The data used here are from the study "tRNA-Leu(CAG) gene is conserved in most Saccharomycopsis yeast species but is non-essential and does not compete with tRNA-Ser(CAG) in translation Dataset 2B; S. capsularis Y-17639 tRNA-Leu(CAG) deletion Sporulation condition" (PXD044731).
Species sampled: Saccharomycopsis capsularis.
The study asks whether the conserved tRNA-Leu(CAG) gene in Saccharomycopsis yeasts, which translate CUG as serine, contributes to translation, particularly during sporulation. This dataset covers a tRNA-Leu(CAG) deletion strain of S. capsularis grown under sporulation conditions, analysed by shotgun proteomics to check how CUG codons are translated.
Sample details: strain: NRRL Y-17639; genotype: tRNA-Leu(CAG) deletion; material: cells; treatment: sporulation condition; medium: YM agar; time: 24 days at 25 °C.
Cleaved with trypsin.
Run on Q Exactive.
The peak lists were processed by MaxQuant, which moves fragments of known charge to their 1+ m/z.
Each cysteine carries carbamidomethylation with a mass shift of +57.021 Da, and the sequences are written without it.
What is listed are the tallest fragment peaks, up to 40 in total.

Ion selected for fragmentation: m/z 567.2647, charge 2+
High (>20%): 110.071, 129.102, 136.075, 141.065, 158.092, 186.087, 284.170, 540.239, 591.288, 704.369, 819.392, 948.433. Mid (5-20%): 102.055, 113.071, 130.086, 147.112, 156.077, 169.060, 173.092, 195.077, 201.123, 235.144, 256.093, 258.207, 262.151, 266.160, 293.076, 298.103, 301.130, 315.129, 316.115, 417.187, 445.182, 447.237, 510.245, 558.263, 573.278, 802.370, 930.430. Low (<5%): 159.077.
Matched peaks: immonium E at 102.055, immonium H at 110.071, y1-18 at 129.102, y1-17 at 130.086, immonium Y at 136.075, y1 at 147.112, a2 at 158.092, b2-17 at 169.060, b2 at 186.087, y2-18 at 266.160, y2 at 284.170, b3-17 at 298.103, int. YH at 301.130, b3 at 315.129, int. AED at 316.115, int. GSYH at 445.182, y3 at 447.237, y9^2 at 510.245, prec-18^2 at 558.263, y5-18 at 573.278, y5 at 591.288, y6 at 704.369, y7-17 at 802.370, y7 at 819.392, y8-18 at 930.430, y8 at 948.433
Candidates, best first:
* NAEDLGSYHK (prob. 99%)
Chemical formula: C48H72N14O18
Explained intensity: 77%
Backbone bonds with an ion: 8 of 9
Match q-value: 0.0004
Source protein: Proteasome core particle subunit alpha 6 (DASC09_039890, A0AAV5QPP7)
Residues: 52-61
Precursor neutral mass: 1132.515 Da
Stretches of unproven order: G6-S7